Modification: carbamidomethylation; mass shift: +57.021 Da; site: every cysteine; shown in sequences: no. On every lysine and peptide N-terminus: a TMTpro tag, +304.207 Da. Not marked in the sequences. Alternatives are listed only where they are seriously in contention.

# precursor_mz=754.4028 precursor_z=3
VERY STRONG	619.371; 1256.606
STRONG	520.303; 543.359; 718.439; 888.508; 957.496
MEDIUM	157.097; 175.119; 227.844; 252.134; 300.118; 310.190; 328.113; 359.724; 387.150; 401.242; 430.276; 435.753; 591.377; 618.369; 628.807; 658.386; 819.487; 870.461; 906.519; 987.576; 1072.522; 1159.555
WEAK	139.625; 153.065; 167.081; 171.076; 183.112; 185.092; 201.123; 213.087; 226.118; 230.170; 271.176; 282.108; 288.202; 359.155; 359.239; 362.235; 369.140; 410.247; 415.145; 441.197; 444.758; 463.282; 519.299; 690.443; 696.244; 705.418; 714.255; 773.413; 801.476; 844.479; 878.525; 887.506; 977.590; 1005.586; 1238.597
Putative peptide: GTGVVTSVPSDSPDDIAALR
How sure: 99%
PTMs: only the fixed ones
Error: -0.3 ppm
Matched intensity: 86%
Backbone bonds with an ion: 19 of 19
Protein: Leucine--tRNA ligase, cytoplasmic (LARS1, Q9P2J5)
Measured neutral mass: 2260.187 Da
Fragment annotation:
157.097 int(GV)
167.081 int(PS-H2O)
175.119 y1
183.112 int(VT-H2O)
185.092 int(PS)
201.123 int(VT)
213.087 int(PD)
271.176 y2-NH3
282.108 int(PSD-H2O)
288.202 y2
300.118 int(PSD)
328.113 int(PDD)
359.239 y3
362.235 b1
387.150 int(PSDS)
415.145 int(DSPD)
430.276 y4
441.197 int(PDDI)
463.282 b2
520.303 b3
543.359 y5
591.377 a4
619.371 b4
628.807 y12^2+
658.386 y6
690.443 a5
718.439 b5
773.413 y7
801.476 b6-H2O
819.487 b6
870.461 y8
878.525 a7
888.508 b7-H2O
906.519 b7
957.496 y9
977.590 a8
987.576 b8-H2O
1005.586 b8
1072.522 y10
1159.555 y11
1238.597 y12-H2O
1256.606 y12

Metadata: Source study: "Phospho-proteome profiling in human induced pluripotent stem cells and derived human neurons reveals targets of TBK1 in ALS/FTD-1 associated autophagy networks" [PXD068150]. The origin of the sample is Homo sapiens. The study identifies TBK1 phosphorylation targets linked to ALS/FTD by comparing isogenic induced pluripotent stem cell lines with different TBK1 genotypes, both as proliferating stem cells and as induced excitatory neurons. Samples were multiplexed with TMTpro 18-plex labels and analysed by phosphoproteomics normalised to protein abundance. Sample details: method: TMTpro 18-plex, Orbitrap HCD MS2. Digested with trypsin. Fragmentation | HCD.